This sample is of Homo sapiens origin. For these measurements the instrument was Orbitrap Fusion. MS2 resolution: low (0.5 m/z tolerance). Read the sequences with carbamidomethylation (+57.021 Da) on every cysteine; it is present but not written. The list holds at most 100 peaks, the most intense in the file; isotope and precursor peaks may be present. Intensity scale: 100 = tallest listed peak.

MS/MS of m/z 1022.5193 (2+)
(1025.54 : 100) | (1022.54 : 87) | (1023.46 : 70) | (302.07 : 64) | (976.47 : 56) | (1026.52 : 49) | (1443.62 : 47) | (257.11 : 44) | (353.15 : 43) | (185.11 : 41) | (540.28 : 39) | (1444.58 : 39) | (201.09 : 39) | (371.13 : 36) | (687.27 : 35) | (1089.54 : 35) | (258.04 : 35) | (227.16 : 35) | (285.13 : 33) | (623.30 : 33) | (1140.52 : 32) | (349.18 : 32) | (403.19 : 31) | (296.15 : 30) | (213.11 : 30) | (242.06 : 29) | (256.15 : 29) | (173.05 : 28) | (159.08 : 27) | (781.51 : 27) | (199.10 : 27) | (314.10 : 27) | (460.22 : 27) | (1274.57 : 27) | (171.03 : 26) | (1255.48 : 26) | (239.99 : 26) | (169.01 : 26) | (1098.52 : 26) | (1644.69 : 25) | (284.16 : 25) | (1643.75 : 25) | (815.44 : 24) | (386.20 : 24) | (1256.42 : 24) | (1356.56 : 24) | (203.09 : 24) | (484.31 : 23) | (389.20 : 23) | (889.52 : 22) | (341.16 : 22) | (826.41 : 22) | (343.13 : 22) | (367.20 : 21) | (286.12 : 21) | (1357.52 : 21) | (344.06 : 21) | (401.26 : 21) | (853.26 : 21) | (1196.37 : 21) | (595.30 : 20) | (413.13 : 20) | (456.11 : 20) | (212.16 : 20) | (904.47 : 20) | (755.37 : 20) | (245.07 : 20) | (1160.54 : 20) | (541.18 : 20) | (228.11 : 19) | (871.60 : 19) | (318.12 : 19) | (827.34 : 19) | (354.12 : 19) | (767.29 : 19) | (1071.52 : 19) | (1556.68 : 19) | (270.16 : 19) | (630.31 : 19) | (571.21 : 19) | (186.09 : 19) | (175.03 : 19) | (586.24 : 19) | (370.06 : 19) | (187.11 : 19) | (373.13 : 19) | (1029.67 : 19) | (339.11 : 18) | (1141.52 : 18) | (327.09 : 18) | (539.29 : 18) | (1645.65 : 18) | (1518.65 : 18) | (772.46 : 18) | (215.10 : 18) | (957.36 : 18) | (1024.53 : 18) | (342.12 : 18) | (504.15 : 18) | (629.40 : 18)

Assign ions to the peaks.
[(256.15, "y2"), (403.19, "y3"), (540.28, "y4"), (687.27, "y5"), (815.44, "y6"), (1025.54, "y8"), (1140.52, "y9"), (1255.48, "y10"), (1356.56, "y11"), (1443.62, "y12"), (1556.68, "y13"), (1643.75, "y14"), (171.03, "b2"), (302.07, "b3"), (401.26, "b4"), (904.47, "b9"), (386.20, "y3-NH3"), (284.16, "b3-H2O"), (1098.52, "b11-H2O"), (373.13, "a4"), (460.22, "a5"), (1026.52, "y8 M+1"), (1141.52, "y9 M+1"), (1256.42, "y10 M+1"), (1444.58, "y12 M+1"), (1644.69, "y14 M+1")]

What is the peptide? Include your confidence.
- GLMVSLSTDDPLQFHFTK(+8.01)	0.99

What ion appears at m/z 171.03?
At m/z 171.03: b2, corresponding to the first 2 residues (GL), charge 1+.

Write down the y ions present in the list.
y2, y3, y4, y5, y6, y8, y9, y10, y11, y12, y13 and y14.